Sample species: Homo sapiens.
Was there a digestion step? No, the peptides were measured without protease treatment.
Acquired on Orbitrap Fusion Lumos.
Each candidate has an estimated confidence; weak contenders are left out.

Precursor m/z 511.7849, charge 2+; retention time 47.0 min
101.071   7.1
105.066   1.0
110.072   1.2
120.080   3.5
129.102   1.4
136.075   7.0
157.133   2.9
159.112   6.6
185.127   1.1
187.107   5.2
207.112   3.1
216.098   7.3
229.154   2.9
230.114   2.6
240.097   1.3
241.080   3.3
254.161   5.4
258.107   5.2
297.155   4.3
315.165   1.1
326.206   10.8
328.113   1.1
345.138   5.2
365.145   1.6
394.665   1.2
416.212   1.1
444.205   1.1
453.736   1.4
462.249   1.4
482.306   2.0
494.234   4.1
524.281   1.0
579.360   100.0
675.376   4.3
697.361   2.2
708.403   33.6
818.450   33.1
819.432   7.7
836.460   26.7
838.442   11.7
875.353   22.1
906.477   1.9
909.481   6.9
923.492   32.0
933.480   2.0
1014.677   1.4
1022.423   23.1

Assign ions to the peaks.
m/z 101.07: Q immonium
m/z 159.11: a2
m/z 187.11: b2
m/z 216.10: internal SQ
m/z 229.15: y2
m/z 230.11: internal QE-CO
m/z 240.10: internal QE-H2O
m/z 254.16: internal PR
m/z 258.11: internal QE
m/z 297.16: b3-H2O
m/z 315.17: b3
m/z 326.21: y3
m/z 345.14: internal SQE
m/z 416.21: a4
m/z 444.21: b4
m/z 453.74: y8-NH3++
m/z 462.25: y8++
m/z 482.31: y4
m/z 579.36: y5
m/z 697.36: b6
m/z 708.40: y6
m/z 818.45: y7-H2O
m/z 819.43: y7-NH3
m/z 836.46: y7
m/z 923.49: y8

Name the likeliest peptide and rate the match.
{"VSQEPRPPL": "very high"}